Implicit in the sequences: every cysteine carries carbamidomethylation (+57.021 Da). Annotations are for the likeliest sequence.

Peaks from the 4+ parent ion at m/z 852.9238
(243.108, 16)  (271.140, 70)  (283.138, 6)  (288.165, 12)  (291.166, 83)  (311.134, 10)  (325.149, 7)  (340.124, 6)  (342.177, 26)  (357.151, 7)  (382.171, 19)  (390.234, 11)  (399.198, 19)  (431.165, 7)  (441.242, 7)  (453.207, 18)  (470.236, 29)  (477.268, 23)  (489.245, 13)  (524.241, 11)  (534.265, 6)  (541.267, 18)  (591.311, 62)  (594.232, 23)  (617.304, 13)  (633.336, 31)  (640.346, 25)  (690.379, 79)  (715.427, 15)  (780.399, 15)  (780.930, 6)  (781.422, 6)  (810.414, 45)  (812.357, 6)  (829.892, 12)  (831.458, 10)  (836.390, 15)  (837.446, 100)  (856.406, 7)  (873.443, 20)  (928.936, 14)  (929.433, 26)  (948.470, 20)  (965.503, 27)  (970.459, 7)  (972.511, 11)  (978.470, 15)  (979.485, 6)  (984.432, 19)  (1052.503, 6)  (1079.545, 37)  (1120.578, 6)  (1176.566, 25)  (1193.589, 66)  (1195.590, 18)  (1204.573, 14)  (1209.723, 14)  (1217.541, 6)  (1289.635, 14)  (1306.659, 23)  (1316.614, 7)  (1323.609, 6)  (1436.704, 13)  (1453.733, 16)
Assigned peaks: 243.108 [int(NQ)], 271.140 [b3], 291.166 [y3], 342.177 [int(NQV)], 357.151 [int(NNQ)], 382.171 [b4-NH3], 390.234 [y4], 399.198 [b4], 453.207 [b5-NH3], 470.236 [b5], 477.268 [y5], 489.245 [int(NQVF)], 524.241 [b6-NH3], 534.265 [int(KYNQ)], 541.267 [b6], 591.311 [y6], 640.346 [b7], 690.379 [y7], 837.446 [y8], 856.406 [b16-NH3²⁺], 928.936 [b17²⁺], 929.433 [b17²⁺ M+1], 948.470 [y9-NH3], 965.503 [y9], 978.470 [b18²⁺], 979.485 [y17²⁺], 984.432 [b10], 1079.545 [y10], 1176.566 [y11-NH3], 1193.589 [y11], 1289.635 [y12-NH3], 1306.659 [y12], 1323.609 [b13], 1436.704 [y13-NH3], 1453.733 [y13]
Possible identities: {"AQAQAAVDDNPEIKYNQVFINNQFVNSVSGK": "near certain"}
Theoretical neutral mass: 3407.6746 Da | Share of listed intensity explained: 73% | Cleavages seen: 20 of 30 | Measured neutral mass: 3407.666 Da | Order taken from the database: A1-A3, D8-N10, P11-I13, Y15-Q17, S29-K31

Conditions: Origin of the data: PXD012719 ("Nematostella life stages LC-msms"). Sampled organism(s): Nematostella vectensis. Digestion: trypsin. Acquisition: HCD on Q Exactive.